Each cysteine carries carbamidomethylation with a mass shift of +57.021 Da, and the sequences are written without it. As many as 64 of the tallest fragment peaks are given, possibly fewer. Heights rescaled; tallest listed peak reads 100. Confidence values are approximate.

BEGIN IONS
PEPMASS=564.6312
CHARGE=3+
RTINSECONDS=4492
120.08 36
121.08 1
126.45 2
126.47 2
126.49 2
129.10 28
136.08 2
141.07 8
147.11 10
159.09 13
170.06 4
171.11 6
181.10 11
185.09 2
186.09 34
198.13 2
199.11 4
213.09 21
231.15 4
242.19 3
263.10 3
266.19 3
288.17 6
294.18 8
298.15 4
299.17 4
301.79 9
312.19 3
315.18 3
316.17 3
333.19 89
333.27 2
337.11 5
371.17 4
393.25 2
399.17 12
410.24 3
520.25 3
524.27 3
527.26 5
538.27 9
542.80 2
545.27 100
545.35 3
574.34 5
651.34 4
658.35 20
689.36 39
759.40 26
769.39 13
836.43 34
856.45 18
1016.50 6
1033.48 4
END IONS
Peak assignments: 129.10 [y1-18]; 147.11 [y1]; 159.09 [immonium W]; 171.11 [internal PT-28]; 181.10 [internal PT-18]; 185.09 [internal PD-28]; 186.09 [b2]; 199.11 [internal PT]; 213.09 [internal PD]; 242.19 [internal IK]; 263.10 [internal FD]; 299.17 [b3]; 315.18 [y2-18]; 316.17 [y2-17]; 333.19 [y2]; 399.17 [internal PDW]; 410.24 [b4-17]; 524.27 [internal PTLPD]; 527.26 [y4-18]; 538.27 [internal KFDF]; 545.27 [y4]; 574.34 [b5]; 658.35 [y5]; 689.36 [b6]; 759.40 [y6]; 836.43 [b7]; 856.45 [y7]
Best candidate: ANIKFDFPTLPDWK, probability 99%
Elemental formula: C82H118N18O21
Calculated monoisotopic mass: 1690.8719 Da
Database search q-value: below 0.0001
Neutral mass: 1690.872 Da

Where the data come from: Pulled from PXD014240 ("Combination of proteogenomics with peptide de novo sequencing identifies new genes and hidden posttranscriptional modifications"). The sample was prepared from Sordaria macrospora. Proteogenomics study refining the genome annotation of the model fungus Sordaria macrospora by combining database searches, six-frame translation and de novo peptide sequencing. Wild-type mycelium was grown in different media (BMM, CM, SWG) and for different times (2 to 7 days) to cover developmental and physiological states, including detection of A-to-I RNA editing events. The sample: strain: R19027 (wild type); genotype: wild type; genome: PRJNA391581; material: mycelium; time: 7 days; medium: BMM liquid medium; method: trypsin digestion, pH 8. enzyme=trypsin.